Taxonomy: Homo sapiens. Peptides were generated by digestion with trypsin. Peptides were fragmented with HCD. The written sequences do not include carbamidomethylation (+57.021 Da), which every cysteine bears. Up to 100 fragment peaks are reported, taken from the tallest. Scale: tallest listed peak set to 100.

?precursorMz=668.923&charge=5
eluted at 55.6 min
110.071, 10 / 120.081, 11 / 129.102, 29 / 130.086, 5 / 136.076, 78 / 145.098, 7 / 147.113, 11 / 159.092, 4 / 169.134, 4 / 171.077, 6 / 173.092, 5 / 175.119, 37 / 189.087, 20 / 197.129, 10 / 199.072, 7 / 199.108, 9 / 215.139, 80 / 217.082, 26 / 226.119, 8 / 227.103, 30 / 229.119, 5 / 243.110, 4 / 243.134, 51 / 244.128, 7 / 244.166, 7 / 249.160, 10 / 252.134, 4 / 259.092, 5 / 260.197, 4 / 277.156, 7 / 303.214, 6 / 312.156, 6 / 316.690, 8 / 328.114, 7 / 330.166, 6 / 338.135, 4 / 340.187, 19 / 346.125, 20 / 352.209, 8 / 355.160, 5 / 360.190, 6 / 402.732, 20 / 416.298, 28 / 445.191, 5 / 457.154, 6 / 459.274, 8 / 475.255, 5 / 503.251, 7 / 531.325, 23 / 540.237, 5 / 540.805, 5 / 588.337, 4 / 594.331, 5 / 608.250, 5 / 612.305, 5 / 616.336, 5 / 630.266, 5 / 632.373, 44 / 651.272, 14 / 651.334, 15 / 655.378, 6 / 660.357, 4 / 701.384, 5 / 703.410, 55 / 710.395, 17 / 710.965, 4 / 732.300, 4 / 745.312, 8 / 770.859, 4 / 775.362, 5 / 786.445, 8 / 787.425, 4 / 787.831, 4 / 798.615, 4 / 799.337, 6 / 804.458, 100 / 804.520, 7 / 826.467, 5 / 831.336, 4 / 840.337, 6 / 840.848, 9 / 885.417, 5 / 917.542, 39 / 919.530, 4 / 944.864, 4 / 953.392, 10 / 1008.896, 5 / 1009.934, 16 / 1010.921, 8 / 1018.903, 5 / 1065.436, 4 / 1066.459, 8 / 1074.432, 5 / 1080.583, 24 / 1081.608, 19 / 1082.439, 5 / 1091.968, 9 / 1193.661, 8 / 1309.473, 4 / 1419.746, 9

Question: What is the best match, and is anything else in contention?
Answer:
1) IESEEVYHGTM(+15.99)EEDKQPEIYLTATDLKR, 99%

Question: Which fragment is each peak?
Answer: y7 804.458; a2 215.139; imm(Y) 136.076; y6 703.410; b2 243.134; y5 632.373; y8 917.542; y1 175.119; int PE 227.103; y3 416.298; int ES 217.082; y4 531.325; y7(2+) 402.732; int ESE 346.125; int ES-28 189.087; int PEI 340.187; y12(2+) 710.395; b17(2+) 1009.934; imm(H) 110.071; int IY-28 249.160; int PE-28 199.108; y8(2+) 459.274; y6(2+) 352.209; y7-18 786.445; y5(2+) 316.690; int QP 226.119; int ES-18 199.072; int ESE-18 328.114; int DK 244.128; int IY 277.156; int PEIY 503.251; int TA-28 145.098; b3 330.166; b3-18 312.156; y2 303.214; int EE 259.092; int QPE 355.160; int SEEV 445.191; y9(2+) 540.805; int EV 229.119; int PEIYL 616.336; int TA 173.092; y12-18(2+) 701.384; y7-17 787.425; y10-18(2+) 588.337

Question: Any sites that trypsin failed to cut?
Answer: missed=2; after K15 and K27.